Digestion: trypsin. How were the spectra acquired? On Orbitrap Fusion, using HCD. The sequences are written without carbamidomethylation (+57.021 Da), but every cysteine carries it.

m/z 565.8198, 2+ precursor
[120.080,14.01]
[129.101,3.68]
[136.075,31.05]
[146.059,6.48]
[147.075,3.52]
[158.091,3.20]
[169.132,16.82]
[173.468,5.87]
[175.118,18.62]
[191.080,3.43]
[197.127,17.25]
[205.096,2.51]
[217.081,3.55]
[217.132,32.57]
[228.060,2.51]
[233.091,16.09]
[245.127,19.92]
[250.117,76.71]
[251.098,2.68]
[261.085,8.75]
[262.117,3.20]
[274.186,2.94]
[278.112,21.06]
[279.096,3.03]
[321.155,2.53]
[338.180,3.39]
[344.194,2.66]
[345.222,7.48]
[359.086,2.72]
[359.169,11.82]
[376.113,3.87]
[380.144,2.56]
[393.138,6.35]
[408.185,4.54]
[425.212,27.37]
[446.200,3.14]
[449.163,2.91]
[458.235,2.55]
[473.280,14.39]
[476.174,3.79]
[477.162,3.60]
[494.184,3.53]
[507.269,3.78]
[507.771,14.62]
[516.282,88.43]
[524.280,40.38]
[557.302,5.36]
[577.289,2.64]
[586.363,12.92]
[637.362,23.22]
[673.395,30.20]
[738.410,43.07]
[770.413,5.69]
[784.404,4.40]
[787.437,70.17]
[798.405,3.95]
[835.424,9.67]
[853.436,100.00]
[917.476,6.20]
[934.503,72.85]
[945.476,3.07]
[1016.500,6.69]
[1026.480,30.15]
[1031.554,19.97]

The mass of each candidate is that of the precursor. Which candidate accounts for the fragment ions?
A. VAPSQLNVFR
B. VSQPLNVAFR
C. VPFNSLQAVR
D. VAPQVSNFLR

Best fit: C
Ion types: b and y; matched: 3 for A, 4 for B, 13 for C and 3 for D.

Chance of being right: 0.99
Fragment annotation:
  120.080 imm F
  158.091 y1-NH3+
  169.132 a2+
  175.118 y1+
  197.127 b2+
  217.132 PF-CO internal
  245.127 PF internal
  262.117 FN internal
  274.186 y2+
  344.194 b3+
  345.222 y3+
  359.169 PFN internal
  446.200 PFNS internal
  458.235 b4+
  473.280 y4+
  507.771 y9-NH3++
  516.282 y9++
  557.302 prec-NH3++
  586.363 y5+
  673.395 y6+
  770.413 y7-NH3+
  787.437 y7+
  917.476 y8-NH3+
  934.503 y8+
  1031.554 y9+
Apparently also in the isolation window: NYDTLVSYR (2+), giving b2+ 278.112, y2+ 338.180, b3+ 393.138, y3+ 425.212, b4+ 494.184, y4+ 524.280, y5+ 637.362, y6+ 738.410, y7+ 853.436, y8+ 1016.500